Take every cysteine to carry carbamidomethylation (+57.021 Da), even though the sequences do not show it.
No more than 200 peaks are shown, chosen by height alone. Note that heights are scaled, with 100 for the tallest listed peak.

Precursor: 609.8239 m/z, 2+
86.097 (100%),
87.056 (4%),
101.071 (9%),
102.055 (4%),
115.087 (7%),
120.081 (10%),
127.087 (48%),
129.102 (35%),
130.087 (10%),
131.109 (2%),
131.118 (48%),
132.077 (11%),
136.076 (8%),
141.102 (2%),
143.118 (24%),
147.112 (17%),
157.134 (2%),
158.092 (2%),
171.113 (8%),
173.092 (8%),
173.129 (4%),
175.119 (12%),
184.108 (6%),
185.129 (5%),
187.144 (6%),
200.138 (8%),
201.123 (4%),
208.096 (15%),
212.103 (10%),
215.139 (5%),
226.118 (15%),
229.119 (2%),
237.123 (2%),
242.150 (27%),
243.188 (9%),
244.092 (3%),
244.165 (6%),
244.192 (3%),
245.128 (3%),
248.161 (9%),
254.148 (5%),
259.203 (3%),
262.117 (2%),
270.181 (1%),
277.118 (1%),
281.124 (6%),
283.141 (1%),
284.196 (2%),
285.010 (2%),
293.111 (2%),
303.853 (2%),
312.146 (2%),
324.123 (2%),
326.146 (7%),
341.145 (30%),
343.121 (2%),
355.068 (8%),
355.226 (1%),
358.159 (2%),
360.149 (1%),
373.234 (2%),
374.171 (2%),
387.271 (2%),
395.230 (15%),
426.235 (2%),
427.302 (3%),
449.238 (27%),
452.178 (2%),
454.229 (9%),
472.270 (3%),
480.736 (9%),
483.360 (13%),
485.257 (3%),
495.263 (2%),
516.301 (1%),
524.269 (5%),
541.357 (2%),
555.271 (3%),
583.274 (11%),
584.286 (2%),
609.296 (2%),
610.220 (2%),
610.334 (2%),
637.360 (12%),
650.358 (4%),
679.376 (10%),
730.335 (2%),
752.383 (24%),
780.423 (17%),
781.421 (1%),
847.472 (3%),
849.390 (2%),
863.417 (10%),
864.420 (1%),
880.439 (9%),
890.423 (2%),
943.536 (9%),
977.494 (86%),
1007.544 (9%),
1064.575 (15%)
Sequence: LQPQDLEFTK (99%)
Matched intensity: 48%; Measured neutral mass: 1217.633 Da; Peptide ends: one end was not made by the enzyme; Stretches of unproven order: L1-Q2
Assignments:
- 147.112: y1
- 248.161: y2
- 395.230: y3
- 524.269: y4
- 637.360: y5
- 752.383: y6
- 880.439: y7
- 977.494: y8
- 242.150: b2
- 129.102: y1-18
- 130.087: y1-17
- 863.417: y7-17
- 480.736: y8-17^2+
- 341.145: internal PQD
- 358.159: internal DLE
- 454.229: internal PQDL
- 583.274: internal PQDLE
- 86.097: L/I immonium
- 101.071: Q immonium
- 102.055: E immonium
- 120.081: F immonium
- 864.420: y7-17 isotope

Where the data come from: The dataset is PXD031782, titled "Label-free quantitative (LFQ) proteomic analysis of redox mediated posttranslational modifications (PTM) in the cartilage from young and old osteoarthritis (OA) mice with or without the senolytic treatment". Sample: Mus musculus. Conditions of this sample: strain: C57BL/6; material: knee joint cartilage; health: osteoarthritis (anterior cruciate ligament transection). Digestion of the proteins employed trypsin. Acquisition was done on Q Exactive HF.